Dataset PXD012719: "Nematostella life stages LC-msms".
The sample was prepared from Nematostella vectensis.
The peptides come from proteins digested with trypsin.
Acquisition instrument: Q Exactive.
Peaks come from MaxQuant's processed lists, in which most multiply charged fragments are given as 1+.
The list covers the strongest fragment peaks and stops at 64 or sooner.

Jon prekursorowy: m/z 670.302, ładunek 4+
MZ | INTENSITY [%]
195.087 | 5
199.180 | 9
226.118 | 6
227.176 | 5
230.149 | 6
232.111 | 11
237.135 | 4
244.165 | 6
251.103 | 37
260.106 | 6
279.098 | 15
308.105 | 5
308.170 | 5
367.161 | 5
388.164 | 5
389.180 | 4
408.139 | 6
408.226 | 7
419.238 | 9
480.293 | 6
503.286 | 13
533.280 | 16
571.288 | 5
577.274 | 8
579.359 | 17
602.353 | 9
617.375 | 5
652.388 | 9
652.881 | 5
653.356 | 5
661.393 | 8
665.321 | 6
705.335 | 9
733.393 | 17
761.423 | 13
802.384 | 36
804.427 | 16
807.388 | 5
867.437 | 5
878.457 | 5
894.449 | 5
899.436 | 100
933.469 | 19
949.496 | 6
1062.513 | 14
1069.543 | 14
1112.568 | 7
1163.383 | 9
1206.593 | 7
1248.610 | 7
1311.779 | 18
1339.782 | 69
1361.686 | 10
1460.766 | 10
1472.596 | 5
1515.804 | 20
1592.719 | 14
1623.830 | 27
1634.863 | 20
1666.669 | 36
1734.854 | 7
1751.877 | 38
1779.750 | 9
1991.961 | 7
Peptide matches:
1. FC(+57.02)ENHC(+57.02)AEDPLVHGLPPGDNPFR (0.90)
Mods: carbamidomethylation on C2 and carbamidomethylation on C6 | Calculated mass: 2677.1802 Da | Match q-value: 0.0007 | From protein: Guanine nucleotide-binding protein subunit gamma (NEMVEDRAFT_v1g212694, A7SI97) | Species: Nematostella vectensis | Measured neutral mass: 2677.179 Da
Ion assignments: [(308.105, "b2"), (308.170, "internal HGL"), (367.161, "internal PPGD"), (419.238, "y3"), (533.280, "y4"), (617.375, "internal PLVHGL"), (705.335, "y6"), (802.384, "y7"), (899.436, "y8"), (1069.543, "y10"), (1163.383, "b9"), (1206.593, "y11"), (1472.596, "b12"), (1515.804, "y14"), (1666.669, "b14"), (1779.750, "b15")]